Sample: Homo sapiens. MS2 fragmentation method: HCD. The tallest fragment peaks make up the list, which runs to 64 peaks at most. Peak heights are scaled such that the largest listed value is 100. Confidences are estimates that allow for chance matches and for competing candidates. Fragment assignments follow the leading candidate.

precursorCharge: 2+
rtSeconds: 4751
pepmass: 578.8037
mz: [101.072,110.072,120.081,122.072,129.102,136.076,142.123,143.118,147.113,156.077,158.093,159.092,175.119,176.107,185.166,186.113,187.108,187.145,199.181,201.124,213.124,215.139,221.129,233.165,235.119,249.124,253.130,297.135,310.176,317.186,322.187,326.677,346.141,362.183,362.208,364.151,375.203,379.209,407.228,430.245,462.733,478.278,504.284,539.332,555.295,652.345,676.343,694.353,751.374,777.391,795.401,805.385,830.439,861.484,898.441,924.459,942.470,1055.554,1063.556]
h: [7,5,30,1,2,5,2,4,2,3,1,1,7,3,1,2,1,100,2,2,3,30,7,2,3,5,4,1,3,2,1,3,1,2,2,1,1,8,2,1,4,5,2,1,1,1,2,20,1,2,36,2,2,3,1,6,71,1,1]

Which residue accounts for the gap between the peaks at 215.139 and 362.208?
A residue mass of 147.068, that of phenylalanine (F), matches the observed gap of 147.069.

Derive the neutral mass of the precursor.
1155.593 Da, which is the difference m/z − 1.00728 multiplied by 2.

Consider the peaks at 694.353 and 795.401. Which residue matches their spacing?
With a residue mass of 101.048, threonine (T) matches the gap of 101.048.

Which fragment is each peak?
120.081 (immonium F) | 158.093 (y1-NH3) | 175.119 (y1) | 187.145 (a2) | 201.124 (internal TV) | 215.139 (b2) | 221.129 (internal FT-CO) | 249.124 (internal FT) | 322.187 (y2) | 346.141 (internal FTD-H2O) | 362.183 (y3-NH3) | 362.208 (b3) | 364.151 (internal FTD) | 379.209 (y3) | 462.733 (y8-H2O++) | 478.278 (y4) | 676.343 (y6-H2O) | 694.353 (y6) | 777.391 (y7-H2O) | 795.401 (y7) | 924.459 (y8-H2O) | 942.470 (y8) | 1055.554 (y9)

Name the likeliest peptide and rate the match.
TLFTDTVGFR - 99%

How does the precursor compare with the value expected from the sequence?
By calculation the m/z is 578.8035, which means an error of +0.4 ppm.

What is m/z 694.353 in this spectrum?
m/z: 694.353 | Ion: y6 | Description: the last 6 residues (DTVGFR), charge 1+

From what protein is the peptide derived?
Protein-arginine deiminase type-1 (PADI1, Q9ULC6), residues 281 to 290.